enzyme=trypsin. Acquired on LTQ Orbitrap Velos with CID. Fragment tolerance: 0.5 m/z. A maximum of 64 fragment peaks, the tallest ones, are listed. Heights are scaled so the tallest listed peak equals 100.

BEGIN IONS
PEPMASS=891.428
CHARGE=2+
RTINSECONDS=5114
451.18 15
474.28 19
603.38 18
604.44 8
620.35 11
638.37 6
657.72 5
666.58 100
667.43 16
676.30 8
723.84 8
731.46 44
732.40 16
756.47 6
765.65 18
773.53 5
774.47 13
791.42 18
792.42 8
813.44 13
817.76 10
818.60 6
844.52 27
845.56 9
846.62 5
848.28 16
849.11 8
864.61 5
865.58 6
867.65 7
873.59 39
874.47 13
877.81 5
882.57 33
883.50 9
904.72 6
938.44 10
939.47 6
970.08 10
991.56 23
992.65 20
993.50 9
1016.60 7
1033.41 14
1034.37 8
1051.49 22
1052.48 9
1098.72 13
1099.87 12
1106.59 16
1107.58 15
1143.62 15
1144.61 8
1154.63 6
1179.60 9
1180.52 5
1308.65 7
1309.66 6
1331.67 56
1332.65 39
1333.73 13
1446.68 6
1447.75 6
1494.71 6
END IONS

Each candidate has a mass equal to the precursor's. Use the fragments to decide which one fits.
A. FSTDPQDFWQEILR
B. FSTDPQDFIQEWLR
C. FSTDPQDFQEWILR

B
Matched b and y ions stand at 14 for A, 20 for B and 14 for C.

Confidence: near certain, 99%
Peak annotations: b4 451.18; y3 474.28; y4 603.38; y4 isotope 604.44; y10 2+ 666.58; b6 676.30; y11 2+ 723.84; y5 731.46; y5 isotope 732.40; y12 2+ 774.47; b7 791.42; b7 isotope 792.42; y6 844.52; y6 isotope 845.56; prec-H2O 2+ 882.57; b8 938.44; b8 isotope 939.47; y7 991.56; b9-H2O 1033.41; b9-H2O isotope 1034.37; b9 1051.49; b9 isotope 1052.48; y8 1106.59; b10 1179.60; b10 isotope 1180.52; b11 1308.65; b11 isotope 1309.66; y10 1331.67; y10 isotope 1332.65; y11 1446.68; y11 isotope 1447.75; b12 1494.71